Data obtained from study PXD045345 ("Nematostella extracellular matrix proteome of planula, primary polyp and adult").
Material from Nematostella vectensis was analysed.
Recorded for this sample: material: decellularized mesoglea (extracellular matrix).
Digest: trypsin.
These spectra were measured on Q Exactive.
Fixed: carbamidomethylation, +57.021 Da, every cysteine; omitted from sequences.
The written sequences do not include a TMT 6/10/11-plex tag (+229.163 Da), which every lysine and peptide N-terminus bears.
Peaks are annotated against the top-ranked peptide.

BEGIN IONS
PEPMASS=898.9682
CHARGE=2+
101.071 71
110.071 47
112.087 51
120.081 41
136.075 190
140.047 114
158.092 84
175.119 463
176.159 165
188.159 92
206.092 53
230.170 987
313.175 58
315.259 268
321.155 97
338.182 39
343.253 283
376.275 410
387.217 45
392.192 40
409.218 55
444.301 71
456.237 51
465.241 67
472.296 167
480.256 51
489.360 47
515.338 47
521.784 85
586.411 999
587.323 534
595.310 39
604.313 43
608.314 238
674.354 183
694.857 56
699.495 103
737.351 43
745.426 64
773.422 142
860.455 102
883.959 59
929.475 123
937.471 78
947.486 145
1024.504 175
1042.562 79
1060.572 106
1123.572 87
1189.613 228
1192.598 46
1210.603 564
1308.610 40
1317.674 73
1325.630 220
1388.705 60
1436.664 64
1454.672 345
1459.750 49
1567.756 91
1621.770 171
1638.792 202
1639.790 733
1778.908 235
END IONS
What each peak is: y1 (175.12), y2 (338.18), y3 (409.22), y4 (480.26), y5 (608.31), y6 (737.35), y8 (937.47), y9 (1024.50), y10 (1123.57), y11 (1210.60), y12 (1325.63), y13 (1454.67), b1 (343.25), b2 (472.30), b3 (587.32), b4 (674.35), b5 (773.42), b6 (860.46), b7 (947.49), b8 (1060.57), b9 (1189.61), b10 (1317.67), b11 (1388.71), b12 (1459.75), y1-NH3 (158.09), y2-NH3 (321.16), y3-NH3 (392.19), y11-H2O (1192.60), y12-NH3 (1308.61), y13-H2O (1436.66), b7-H2O (929.48), b8-H2O (1042.56), a1 (315.26), a2 (444.30), a5 (745.43), Imm-Q (101.07), Imm-R-NH3 (112.09), Imm-Y (136.08), intact tag (230.17)
Best match: IEDSVSSLEQAAYR, secure, 99%
Calculated mass: 1795.9155 Da
Share of listed intensity explained: 62%
Bonds covered: 13 of 13
From protein: Biogenesis of lysosome-related organelles complex 1 subunit 2 (bloc1s2, A7RZS0)
Position in protein: 140-153
Neutral mass: 1795.922 Da
Stretches of unproven order: none